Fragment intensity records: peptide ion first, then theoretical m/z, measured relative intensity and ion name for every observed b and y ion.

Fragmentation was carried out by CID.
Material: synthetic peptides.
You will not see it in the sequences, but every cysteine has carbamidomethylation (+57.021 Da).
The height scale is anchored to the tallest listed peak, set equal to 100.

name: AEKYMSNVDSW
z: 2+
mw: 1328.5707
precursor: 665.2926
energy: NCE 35
peak_list:
- {mz: 201.087, intensity: 5, ion: "b2+"}
- {mz: 205.097, intensity: 34, ion: "y1+"}
- {mz: 292.129, intensity: 32, ion: "y2+"}
- {mz: 312.147, intensity: 2, ion: "b5++"}
- {mz: 329.182, intensity: 10, ion: "b3+"}
- {mz: 407.156, intensity: 22, ion: "y3+"}
- {mz: 412.684, intensity: 1, ion: "b7++"}
- {mz: 462.218, intensity: 3, ion: "b8++"}
- {mz: 492.245, intensity: 18, ion: "b4+"}
- {mz: 506.225, intensity: 25, ion: "y4+"}
- {mz: 563.248, intensity: 60, ion: "b10++"}
- {mz: 565.253, intensity: 16, ion: "y9++"}
- {mz: 620.267, intensity: 24, ion: "y5+"}
- {mz: 623.286, intensity: 100, ion: "b5+"}
- {mz: 707.299, intensity: 59, ion: "y6+"}
- {mz: 710.318, intensity: 25, ion: "b6+"}
- {mz: 824.361, intensity: 22, ion: "b7+"}
- {mz: 838.340, intensity: 22, ion: "y7+"}
- {mz: 923.429, intensity: 70, ion: "b8+"}
- {mz: 1001.403, intensity: 26, ion: "y8+"}
- {mz: 1038.456, intensity: 46, ion: "b9+"}
- {mz: 1125.488, intensity: 63, ion: "b10+"}
- {mz: 1129.498, intensity: 22, ion: "y9+"}
- {mz: 1258.541, intensity: 1, ion: "y10+"}

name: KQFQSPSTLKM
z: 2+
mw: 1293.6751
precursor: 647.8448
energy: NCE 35
peak_list:
- {mz: 257.161, intensity: 7, ion: "b2+"}
- {mz: 278.153, intensity: 21, ion: "y2+"}
- {mz: 290.162, intensity: 2, ion: "y5++"}
- {mz: 310.164, intensity: 6, ion: "b5++"}
- {mz: 338.689, intensity: 2, ion: "y6++"}
- {mz: 382.205, intensity: 3, ion: "y7++"}
- {mz: 391.237, intensity: 19, ion: "y3+"}
- {mz: 402.206, intensity: 10, ion: "b7++"}
- {mz: 404.229, intensity: 7, ion: "b3+"}
- {mz: 446.234, intensity: 3, ion: "y8++"}
- {mz: 492.285, intensity: 9, ion: "y4+"}
- {mz: 509.272, intensity: 17, ion: "b9++"}
- {mz: 532.288, intensity: 17, ion: "b4+"}
- {mz: 579.317, intensity: 8, ion: "y5+"}
- {mz: 619.320, intensity: 79, ion: "b5+"}
- {mz: 676.370, intensity: 25, ion: "y6+"}
- {mz: 716.373, intensity: 5, ion: "b6+"}
- {mz: 763.402, intensity: 29, ion: "y7+"}
- {mz: 803.405, intensity: 9, ion: "b7+"}
- {mz: 891.460, intensity: 7, ion: "y8+"}
- {mz: 904.452, intensity: 21, ion: "b8+"}
- {mz: 1017.536, intensity: 100, ion: "b9+"}
- {mz: 1038.529, intensity: 37, ion: "y9+"}
- {mz: 1145.631, intensity: 5, ion: "b10+"}
- {mz: 1166.587, intensity: 32, ion: "y10+"}

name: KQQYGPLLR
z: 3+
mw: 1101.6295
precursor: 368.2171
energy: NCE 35
peak_list:
- {mz: 129.084, intensity: 3, ion: "b2++"}
- {mz: 144.605, intensity: 1, ion: "y2++"}
- {mz: 175.119, intensity: 2, ion: "y1+"}
- {mz: 193.113, intensity: 1, ion: "b3++"}
- {mz: 201.147, intensity: 1, ion: "y3++"}
- {mz: 249.674, intensity: 96, ion: "y4++"}
- {mz: 257.161, intensity: 2, ion: "b2+"}
- {mz: 274.645, intensity: 11, ion: "b4++"}
- {mz: 278.184, intensity: 22, ion: "y5++"}
- {mz: 288.203, intensity: 20, ion: "y2+"}
- {mz: 303.156, intensity: 81, ion: "b5++"}
- {mz: 351.682, intensity: 11, ion: "b6++"}
- {mz: 359.716, intensity: 14, ion: "y6++"}
- {mz: 385.219, intensity: 20, ion: "b3+"}
- {mz: 401.287, intensity: 19, ion: "y3+"}
- {mz: 408.224, intensity: 8, ion: "b7++"}
- {mz: 423.745, intensity: 3, ion: "y7++"}
- {mz: 464.766, intensity: 3, ion: "b8++"}
- {mz: 487.775, intensity: 1, ion: "y8++"}
- {mz: 498.340, intensity: 100, ion: "y4+"}
- {mz: 548.283, intensity: 12, ion: "b4+"}
- {mz: 555.361, intensity: 16, ion: "y5+"}
- {mz: 605.304, intensity: 34, ion: "b5+"}
- {mz: 702.357, intensity: 1, ion: "b6+"}
- {mz: 718.425, intensity: 1, ion: "y6+"}
- {mz: 815.441, intensity: 1, ion: "b7+"}

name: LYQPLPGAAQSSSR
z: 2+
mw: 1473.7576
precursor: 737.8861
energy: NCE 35
peak_list:
- {mz: 262.151, intensity: 1, ion: "y2+"}
- {mz: 277.155, intensity: 5, ion: "b2+"}
- {mz: 349.183, intensity: 1, ion: "y3+"}
- {mz: 382.188, intensity: 1, ion: "y8++"}
- {mz: 405.213, intensity: 19, ion: "b3+"}
- {mz: 430.715, intensity: 10, ion: "y9++"}
- {mz: 436.215, intensity: 2, ion: "y4+"}
- {mz: 487.257, intensity: 2, ion: "y10++"}
- {mz: 502.266, intensity: 2, ion: "b4+"}
- {mz: 535.783, intensity: 7, ion: "y11++"}
- {mz: 564.274, intensity: 3, ion: "y5+"}
- {mz: 599.812, intensity: 32, ion: "y12++"}
- {mz: 615.350, intensity: 26, ion: "b5+"}
- {mz: 635.311, intensity: 5, ion: "y6+"}
- {mz: 681.344, intensity: 8, ion: "y13++"}
- {mz: 706.348, intensity: 2, ion: "y7+"}
- {mz: 712.403, intensity: 1, ion: "b6+"}
- {mz: 763.369, intensity: 2, ion: "y8+"}
- {mz: 769.424, intensity: 1, ion: "b7+"}
- {mz: 840.461, intensity: 2, ion: "b8+"}
- {mz: 860.422, intensity: 52, ion: "y9+"}
- {mz: 911.499, intensity: 2, ion: "b9+"}
- {mz: 973.506, intensity: 2, ion: "y10+"}
- {mz: 1039.557, intensity: 1, ion: "b10+"}
- {mz: 1070.559, intensity: 100, ion: "y11+"}
- {mz: 1126.589, intensity: 1, ion: "b11+"}
- {mz: 1198.617, intensity: 2, ion: "y12+"}
- {mz: 1213.621, intensity: 1, ion: "b12+"}
- {mz: 1300.653, intensity: 1, ion: "b13+"}

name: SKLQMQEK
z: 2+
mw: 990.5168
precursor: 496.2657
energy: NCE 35
peak_list:
- {mz: 147.113, intensity: 1, ion: "y1+"}
- {mz: 216.134, intensity: 19, ion: "b2+"}
- {mz: 229.142, intensity: 1, ion: "b4++"}
- {mz: 268.131, intensity: 1, ion: "y4++"}
- {mz: 276.155, intensity: 3, ion: "y2+"}
- {mz: 329.218, intensity: 13, ion: "b3+"}
- {mz: 358.692, intensity: 1, ion: "b6++"}
- {mz: 404.214, intensity: 4, ion: "y3+"}
- {mz: 423.213, intensity: 1, ion: "b7++"}
- {mz: 452.750, intensity: 9, ion: "y7++"}
- {mz: 457.277, intensity: 3, ion: "b4+"}
- {mz: 535.254, intensity: 19, ion: "y4+"}
- {mz: 588.317, intensity: 3, ion: "b5+"}
- {mz: 663.313, intensity: 37, ion: "y5+"}
- {mz: 716.376, intensity: 4, ion: "b6+"}
- {mz: 776.397, intensity: 100, ion: "y6+"}
- {mz: 845.419, intensity: 11, ion: "b7+"}
- {mz: 904.492, intensity: 1, ion: "y7+"}

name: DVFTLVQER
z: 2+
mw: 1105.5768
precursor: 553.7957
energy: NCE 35
peak_list:
- {mz: 175.119, intensity: 4, ion: "y1+"}
- {mz: 215.103, intensity: 17, ion: "b2+"}
- {mz: 266.148, intensity: 1, ion: "y4++"}
- {mz: 304.162, intensity: 16, ion: "y2+"}
- {mz: 362.171, intensity: 15, ion: "b3+"}
- {mz: 373.214, intensity: 1, ion: "y6++"}
- {mz: 432.220, intensity: 45, ion: "y3+"}
- {mz: 446.748, intensity: 81, ion: "y7++"}
- {mz: 463.219, intensity: 20, ion: "b4+"}
- {mz: 496.282, intensity: 2, ion: "y8++"}
- {mz: 531.289, intensity: 100, ion: "y4+"}
- {mz: 576.303, intensity: 36, ion: "b5+"}
- {mz: 644.373, intensity: 30, ion: "y5+"}
- {mz: 675.371, intensity: 37, ion: "b6+"}
- {mz: 745.420, intensity: 46, ion: "y6+"}
- {mz: 803.430, intensity: 8, ion: "b7+"}
- {mz: 892.489, intensity: 55, ion: "y7+"}
- {mz: 932.472, intensity: 5, ion: "b8+"}
- {mz: 991.557, intensity: 1, ion: "y8+"}

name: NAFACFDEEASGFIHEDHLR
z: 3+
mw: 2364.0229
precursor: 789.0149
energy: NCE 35
peak_list:
- {mz: 270.648, intensity: 1, ion: "y4++"}
- {mz: 288.203, intensity: 2, ion: "y2+"}
- {mz: 333.156, intensity: 12, ion: "b3+"}
- {mz: 335.169, intensity: 1, ion: "y5++"}
- {mz: 404.193, intensity: 4, ion: "b4+"}
- {mz: 425.262, intensity: 2, ion: "y3+"}
- {mz: 460.241, intensity: 1, ion: "y7++"}
- {mz: 533.775, intensity: 1, ion: "y8++"}
- {mz: 540.289, intensity: 1, ion: "y4+"}
- {mz: 562.286, intensity: 1, ion: "y9++"}
- {mz: 564.224, intensity: 2, ion: "b5+"}
- {mz: 605.802, intensity: 3, ion: "y10++"}
- {mz: 641.320, intensity: 4, ion: "y11++"}
- {mz: 669.331, intensity: 1, ion: "y5+"}
- {mz: 711.292, intensity: 3, ion: "b6+"}
- {mz: 770.363, intensity: 11, ion: "y13++"}
- {mz: 806.390, intensity: 1, ion: "y6+"}
- {mz: 826.319, intensity: 1, ion: "b7+"}
- {mz: 827.876, intensity: 13, ion: "y14++"}
- {mz: 848.857, intensity: 1, ion: "b15++"}
- {mz: 901.411, intensity: 20, ion: "y15++"}
- {mz: 913.378, intensity: 1, ion: "b16++"}
- {mz: 919.474, intensity: 2, ion: "y7+"}
- {mz: 955.361, intensity: 1, ion: "b8+"}
- {mz: 970.891, intensity: 2, ion: "b17++"}
- {mz: 981.426, intensity: 52, ion: "y16++"}
- {mz: 1016.945, intensity: 100, ion: "y17++"}
- {mz: 1039.421, intensity: 3, ion: "b18++"}
- {mz: 1066.543, intensity: 2, ion: "y8+"}
- {mz: 1084.404, intensity: 7, ion: "b9+"}
- {mz: 1090.479, intensity: 82, ion: "y18++"}
- {mz: 1095.963, intensity: 1, ion: "b19++"}
- {mz: 1123.564, intensity: 1, ion: "y9+"}
- {mz: 1125.997, intensity: 1, ion: "y19++"}
- {mz: 1155.441, intensity: 1, ion: "b10+"}
- {mz: 1210.596, intensity: 1, ion: "y10+"}
- {mz: 1242.473, intensity: 1, ion: "b11+"}
- {mz: 1281.633, intensity: 1, ion: "y11+"}
- {mz: 1299.495, intensity: 1, ion: "b12+"}
- {mz: 1446.563, intensity: 1, ion: "b13+"}
- {mz: 1559.647, intensity: 1, ion: "b14+"}
- {mz: 1654.746, intensity: 1, ion: "y14+"}

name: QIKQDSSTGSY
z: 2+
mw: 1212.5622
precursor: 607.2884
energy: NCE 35
peak_list:
- {mz: 182.081, intensity: 31, ion: "y1+"}
- {mz: 242.150, intensity: 16, ion: "b2+"}
- {mz: 269.113, intensity: 41, ion: "y2+"}
- {mz: 326.135, intensity: 34, ion: "y3+"}
- {mz: 370.245, intensity: 3, ion: "b3+"}
- {mz: 427.182, intensity: 51, ion: "y4+"}
- {mz: 444.725, intensity: 4, ion: "b8++"}
- {mz: 473.235, intensity: 11, ion: "b9++"}
- {mz: 486.717, intensity: 14, ion: "y9++"}
- {mz: 514.214, intensity: 36, ion: "y5+"}
- {mz: 516.751, intensity: 100, ion: "b10++"}
- {mz: 543.259, intensity: 3, ion: "y10++"}
- {mz: 601.246, intensity: 1, ion: "y6+"}
- {mz: 613.330, intensity: 4, ion: "b5+"}
- {mz: 700.362, intensity: 16, ion: "b6+"}
- {mz: 716.273, intensity: 14, ion: "y7+"}
- {mz: 787.394, intensity: 20, ion: "b7+"}
- {mz: 844.332, intensity: 21, ion: "y8+"}
- {mz: 888.442, intensity: 31, ion: "b8+"}
- {mz: 945.464, intensity: 23, ion: "b9+"}
- {mz: 972.427, intensity: 62, ion: "y9+"}
- {mz: 1032.496, intensity: 7, ion: "b10+"}
- {mz: 1085.511, intensity: 2, ion: "y10+"}

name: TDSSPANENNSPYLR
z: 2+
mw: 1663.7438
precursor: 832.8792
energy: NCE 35
peak_list:
- {mz: 288.203, intensity: 2, ion: "y2+"}
- {mz: 304.114, intensity: 1, ion: "b3+"}
- {mz: 391.146, intensity: 2, ion: "b4+"}
- {mz: 432.222, intensity: 1, ion: "y7++"}
- {mz: 451.266, intensity: 2, ion: "y3+"}
- {mz: 488.199, intensity: 1, ion: "b5+"}
- {mz: 548.319, intensity: 44, ion: "y4+"}
- {mz: 553.765, intensity: 1, ion: "y9++"}
- {mz: 559.236, intensity: 2, ion: "b6+"}
- {mz: 589.283, intensity: 1, ion: "y10++"}
- {mz: 635.351, intensity: 20, ion: "y5+"}
- {mz: 637.810, intensity: 100, ion: "y11++"}
- {mz: 673.279, intensity: 5, ion: "b7+"}
- {mz: 681.326, intensity: 19, ion: "y12++"}
- {mz: 724.842, intensity: 16, ion: "y13++"}
- {mz: 749.394, intensity: 11, ion: "y6+"}
- {mz: 782.355, intensity: 1, ion: "y14++"}
- {mz: 802.321, intensity: 6, ion: "b8+"}
- {mz: 863.437, intensity: 22, ion: "y7+"}
- {mz: 916.364, intensity: 2, ion: "b9+"}
- {mz: 992.480, intensity: 16, ion: "y8+"}
- {mz: 1030.407, intensity: 6, ion: "b10+"}
- {mz: 1106.522, intensity: 15, ion: "y9+"}
- {mz: 1117.439, intensity: 12, ion: "b11+"}
- {mz: 1177.560, intensity: 4, ion: "y10+"}
- {mz: 1214.492, intensity: 1, ion: "b12+"}
- {mz: 1274.612, intensity: 33, ion: "y11+"}
- {mz: 1361.644, intensity: 2, ion: "y12+"}
- {mz: 1377.555, intensity: 2, ion: "b13+"}
- {mz: 1448.676, intensity: 1, ion: "y13+"}
- {mz: 1490.639, intensity: 5, ion: "b14+"}

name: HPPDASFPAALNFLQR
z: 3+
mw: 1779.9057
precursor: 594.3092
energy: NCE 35
peak_list:
- {mz: 175.119, intensity: 10, ion: "y1+"}
- {mz: 235.119, intensity: 1, ion: "b2+"}
- {mz: 282.169, intensity: 1, ion: "y4++"}
- {mz: 303.138, intensity: 40, ion: "b6++"}
- {mz: 303.178, intensity: 40, ion: "y2+"}
- {mz: 332.172, intensity: 1, ion: "b3+"}
- {mz: 339.190, intensity: 5, ion: "y5++"}
- {mz: 376.672, intensity: 3, ion: "b7++"}
- {mz: 395.732, intensity: 10, ion: "y6++"}
- {mz: 416.262, intensity: 35, ion: "y3+"}
- {mz: 425.198, intensity: 22, ion: "b8++"}
- {mz: 431.251, intensity: 11, ion: "y7++"}
- {mz: 447.199, intensity: 1, ion: "b4+"}
- {mz: 460.717, intensity: 23, ion: "b9++"}
- {mz: 466.769, intensity: 1, ion: "y8++"}
- {mz: 496.235, intensity: 83, ion: "b10++"}
- {mz: 515.296, intensity: 100, ion: "y9++"}
- {mz: 518.236, intensity: 9, ion: "b5+"}
- {mz: 552.777, intensity: 95, ion: "b11++"}
- {mz: 563.330, intensity: 32, ion: "y4+"}
- {mz: 588.830, intensity: 13, ion: "y10++"}
- {mz: 605.268, intensity: 6, ion: "b6+"}
- {mz: 609.799, intensity: 26, ion: "b12++"}
- {mz: 632.346, intensity: 1, ion: "y11++"}
- {mz: 667.864, intensity: 1, ion: "y12++"}
- {mz: 677.373, intensity: 69, ion: "y5+"}
- {mz: 683.333, intensity: 72, ion: "b13++"}
- {mz: 739.875, intensity: 89, ion: "b14++"}
- {mz: 752.336, intensity: 85, ion: "b7+"}
- {mz: 790.457, intensity: 29, ion: "y6+"}
- {mz: 803.904, intensity: 84, ion: "b15++"}
- {mz: 822.431, intensity: 1, ion: "y15++"}
- {mz: 849.389, intensity: 1, ion: "b8+"}
- {mz: 861.494, intensity: 13, ion: "y7+"}
- {mz: 920.426, intensity: 15, ion: "b9+"}
- {mz: 932.531, intensity: 5, ion: "y8+"}
- {mz: 991.463, intensity: 21, ion: "b10+"}
- {mz: 1029.584, intensity: 7, ion: "y9+"}
- {mz: 1104.547, intensity: 4, ion: "b11+"}
- {mz: 1176.652, intensity: 1, ion: "y10+"}
- {mz: 1218.590, intensity: 1, ion: "b12+"}
- {mz: 1365.659, intensity: 1, ion: "b13+"}

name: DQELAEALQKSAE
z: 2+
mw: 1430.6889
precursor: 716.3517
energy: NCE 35
peak_list:
- {mz: 219.098, intensity: 17, ion: "y2+"}
- {mz: 244.093, intensity: 7, ion: "b2+"}
- {mz: 306.130, intensity: 18, ion: "y3+"}
- {mz: 338.187, intensity: 1, ion: "y6++"}
- {mz: 373.135, intensity: 15, ion: "b3+"}
- {mz: 434.225, intensity: 65, ion: "y4+"}
- {mz: 438.227, intensity: 1, ion: "y8++"}
- {mz: 486.219, intensity: 21, ion: "b4+"}
- {mz: 530.288, intensity: 1, ion: "y10++"}
- {mz: 557.257, intensity: 32, ion: "b5+"}
- {mz: 562.283, intensity: 58, ion: "y5+"}
- {mz: 563.791, intensity: 82, ion: "b10++"}
- {mz: 607.307, intensity: 100, ion: "b11++"}
- {mz: 642.825, intensity: 78, ion: "b12++"}
- {mz: 658.838, intensity: 11, ion: "y12++"}
- {mz: 675.367, intensity: 33, ion: "y6+"}
- {mz: 686.299, intensity: 41, ion: "b6+"}
- {mz: 746.404, intensity: 30, ion: "y7+"}
- {mz: 757.336, intensity: 36, ion: "b7+"}
- {mz: 870.420, intensity: 85, ion: "b8+"}
- {mz: 875.447, intensity: 35, ion: "y8+"}
- {mz: 946.484, intensity: 34, ion: "y9+"}
- {mz: 998.479, intensity: 70, ion: "b9+"}
- {mz: 1059.568, intensity: 9, ion: "y10+"}
- {mz: 1126.574, intensity: 57, ion: "b10+"}
- {mz: 1188.611, intensity: 11, ion: "y11+"}
- {mz: 1213.606, intensity: 97, ion: "b11+"}
- {mz: 1284.643, intensity: 35, ion: "b12+"}

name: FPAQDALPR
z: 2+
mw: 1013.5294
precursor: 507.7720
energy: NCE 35
peak_list:
- {mz: 175.119, intensity: 1, ion: "y1+"}
- {mz: 245.128, intensity: 11, ion: "b2+"}
- {mz: 272.172, intensity: 17, ion: "y2+"}
- {mz: 286.164, intensity: 1, ion: "y5++"}
- {mz: 316.166, intensity: 6, ion: "b3+"}
- {mz: 350.193, intensity: 1, ion: "y6++"}
- {mz: 385.256, intensity: 10, ion: "y3+"}
- {mz: 385.711, intensity: 10, ion: "y7++"}
- {mz: 434.238, intensity: 100, ion: "y8++"}
- {mz: 444.224, intensity: 5, ion: "b4+"}
- {mz: 456.293, intensity: 21, ion: "y4+"}
- {mz: 559.251, intensity: 12, ion: "b5+"}
- {mz: 571.320, intensity: 26, ion: "y5+"}
- {mz: 630.288, intensity: 1, ion: "b6+"}
- {mz: 699.378, intensity: 21, ion: "y6+"}
- {mz: 743.372, intensity: 7, ion: "b7+"}
- {mz: 770.416, intensity: 45, ion: "y7+"}
- {mz: 840.425, intensity: 1, ion: "b8+"}
- {mz: 867.468, intensity: 5, ion: "y8+"}